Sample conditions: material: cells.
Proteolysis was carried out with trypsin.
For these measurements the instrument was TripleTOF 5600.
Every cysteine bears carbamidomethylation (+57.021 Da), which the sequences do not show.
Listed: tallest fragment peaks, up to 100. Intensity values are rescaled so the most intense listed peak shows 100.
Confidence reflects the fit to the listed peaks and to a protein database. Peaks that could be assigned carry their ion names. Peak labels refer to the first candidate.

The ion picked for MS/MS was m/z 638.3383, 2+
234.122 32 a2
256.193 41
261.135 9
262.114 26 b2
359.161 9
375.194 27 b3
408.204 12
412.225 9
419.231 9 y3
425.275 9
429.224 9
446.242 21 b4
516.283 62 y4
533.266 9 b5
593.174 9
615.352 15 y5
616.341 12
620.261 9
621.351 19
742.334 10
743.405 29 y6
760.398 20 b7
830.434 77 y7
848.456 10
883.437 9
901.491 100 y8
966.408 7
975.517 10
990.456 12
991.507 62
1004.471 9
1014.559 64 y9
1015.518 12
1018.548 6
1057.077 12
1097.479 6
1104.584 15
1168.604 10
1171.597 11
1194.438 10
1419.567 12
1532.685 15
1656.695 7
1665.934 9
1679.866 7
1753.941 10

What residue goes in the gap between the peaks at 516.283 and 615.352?
The separation is 99.069, consistent with valine (V) at residue mass 99.068.

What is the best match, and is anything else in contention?
NFLASQVPFPR
Match probability: 99%

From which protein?
3-hydroxyacyl-CoA dehydrogenase type-2 (Cadr_000003310, A0A5N4C2Q8), residues 215 to 225.

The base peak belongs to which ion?
The m/z 901.491 peak is y8, meaning the last 8 residues (ASQVPFPR), charge 1+.